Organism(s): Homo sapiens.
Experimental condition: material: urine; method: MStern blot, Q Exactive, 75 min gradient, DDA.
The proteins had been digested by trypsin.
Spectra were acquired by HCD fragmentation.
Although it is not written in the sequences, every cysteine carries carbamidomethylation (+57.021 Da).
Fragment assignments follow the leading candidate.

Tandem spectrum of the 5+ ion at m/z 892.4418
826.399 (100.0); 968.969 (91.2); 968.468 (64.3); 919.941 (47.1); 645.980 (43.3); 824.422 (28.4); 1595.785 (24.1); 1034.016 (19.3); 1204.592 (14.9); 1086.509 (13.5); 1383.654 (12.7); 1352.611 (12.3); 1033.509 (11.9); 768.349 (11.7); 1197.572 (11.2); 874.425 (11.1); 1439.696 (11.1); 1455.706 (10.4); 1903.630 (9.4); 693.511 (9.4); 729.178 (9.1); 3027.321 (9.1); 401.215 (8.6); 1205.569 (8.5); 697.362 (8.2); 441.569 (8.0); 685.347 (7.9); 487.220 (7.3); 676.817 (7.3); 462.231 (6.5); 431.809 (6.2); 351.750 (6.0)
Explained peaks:
- y3, 401.215
- y11, 1352.611
- y11^2, 676.817
- y15^2, 919.941
- y16^2, 968.468
- y16^3, 645.980
- b4, 487.220
- b6, 697.362
- b7, 826.399
- b8^2, 462.231
- b12, 1383.654
- b14, 1595.785
- b21^2, 1204.592
- y10-H2O, 1197.572
- y16^2 13C, 968.969
Top candidate: DTNRPLEPPSEFIVKVQDINDNPPEFLHETYHANVPER with an M+1 precursor (good, 85%)
Formula: C198H298N54O64 | Theoretical neutral mass: 4456.1724 Da | Intensity explained: 71% | Bond coverage: 11 of 37 | Protein match: Cadherin-11 (CDH11, P55287) | Taxon: Homo sapiens | Order taken from the database: D1-R4, P5-L6, P9-F12, I13-V14, K15-D21, P24-L27, H28-V35, P36-R38